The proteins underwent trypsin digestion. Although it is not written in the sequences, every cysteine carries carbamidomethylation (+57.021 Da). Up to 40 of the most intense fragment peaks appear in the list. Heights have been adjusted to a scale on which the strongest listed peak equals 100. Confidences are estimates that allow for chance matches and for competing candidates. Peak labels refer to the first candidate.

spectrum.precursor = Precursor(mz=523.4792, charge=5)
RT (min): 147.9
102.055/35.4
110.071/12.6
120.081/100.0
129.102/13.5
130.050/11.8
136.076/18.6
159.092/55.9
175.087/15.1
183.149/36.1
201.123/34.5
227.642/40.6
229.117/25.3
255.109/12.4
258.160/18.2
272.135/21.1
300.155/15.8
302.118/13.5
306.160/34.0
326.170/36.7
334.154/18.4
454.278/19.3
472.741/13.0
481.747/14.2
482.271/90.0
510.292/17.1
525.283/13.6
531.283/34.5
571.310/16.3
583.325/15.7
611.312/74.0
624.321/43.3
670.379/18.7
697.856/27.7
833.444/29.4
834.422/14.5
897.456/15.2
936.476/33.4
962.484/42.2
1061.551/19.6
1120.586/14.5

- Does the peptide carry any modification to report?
  Nope.

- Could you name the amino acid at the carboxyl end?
  That is lysine (K).

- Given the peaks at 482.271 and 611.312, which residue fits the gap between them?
  The gap amounts to 129.041; the matching residue is glutamate (E) at residue mass 129.043.

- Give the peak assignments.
  imm(E) at 102.055, imm(H) at 110.071, imm(F) at 120.081, y1-H2O at 129.102, imm(Y) at 136.076, imm(W) at 159.092, internal LD-CO at 201.123, internal LD at 229.117, b2-NH3 at 255.109, b2 at 272.135, internal DLA at 300.155, b5 2+ at 306.160, internal PLD at 326.170, internal FW at 334.154, a4 at 454.278, y7-H2O 2+ at 472.741, y7 2+ at 481.747, b4 at 482.271, internal PLDLA at 510.292, b9 2+ at 525.283, y8 2+ at 531.283, y4 at 571.310, b5 at 611.312, y9 2+ at 624.321, y5 at 670.379, y10 2+ at 697.856, y6 at 833.444, b8 at 936.476, y7 at 962.484, y8 at 1061.551, b10 at 1120.586

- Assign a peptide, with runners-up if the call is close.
  DRPIEPLDLAVFWVEYVMRHK [0.99]

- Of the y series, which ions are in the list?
  y4, y5, y6, y7, y8, y9 and y10.

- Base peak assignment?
  The peak at m/z 120.081 is assigned to imm(F), which represents the immonium ion of phenylalanine.

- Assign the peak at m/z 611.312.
  m/z 611.312 = b5; the first 5 residues (DRPIE), charge 1+.